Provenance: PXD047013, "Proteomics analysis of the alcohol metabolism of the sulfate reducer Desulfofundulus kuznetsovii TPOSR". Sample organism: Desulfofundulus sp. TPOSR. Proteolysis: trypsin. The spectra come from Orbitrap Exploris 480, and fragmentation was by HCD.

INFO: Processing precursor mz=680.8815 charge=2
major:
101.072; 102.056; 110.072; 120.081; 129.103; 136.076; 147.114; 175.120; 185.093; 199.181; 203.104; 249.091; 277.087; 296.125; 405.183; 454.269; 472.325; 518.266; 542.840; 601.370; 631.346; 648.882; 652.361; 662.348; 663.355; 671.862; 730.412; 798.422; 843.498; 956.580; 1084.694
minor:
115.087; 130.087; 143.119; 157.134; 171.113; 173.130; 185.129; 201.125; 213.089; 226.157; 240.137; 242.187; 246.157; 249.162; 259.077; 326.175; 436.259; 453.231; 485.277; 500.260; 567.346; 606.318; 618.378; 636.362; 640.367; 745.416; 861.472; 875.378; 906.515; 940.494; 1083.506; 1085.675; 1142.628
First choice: M[+15.9949]EKLIEEIIAR (0.99)
Calculated mass: 1359.7432 Da
Error: +3.9 ppm
Intensity explained: 54%
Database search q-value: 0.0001
Explained peaks:
m/z 175.120: y1
m/z 246.157: y2
m/z 472.325: y4
m/z 601.370: y5
m/z 730.412: y6
m/z 843.498: y7
m/z 956.580: y8
m/z 542.840: y9++
m/z 277.087: b2
m/z 405.183: b3
m/z 518.266: b4
m/z 631.346: b5
m/z 213.089: b2-CH4SO
m/z 259.077: b2-H2O
m/z 454.269: b4-CH4SO
m/z 500.260: b4-H2O
m/z 249.091: a2
m/z 648.882: precursor-CH4SO++
m/z 157.134: int IA-CO
m/z 185.129: int IA
m/z 242.187: int KL
m/z 102.056: immonium E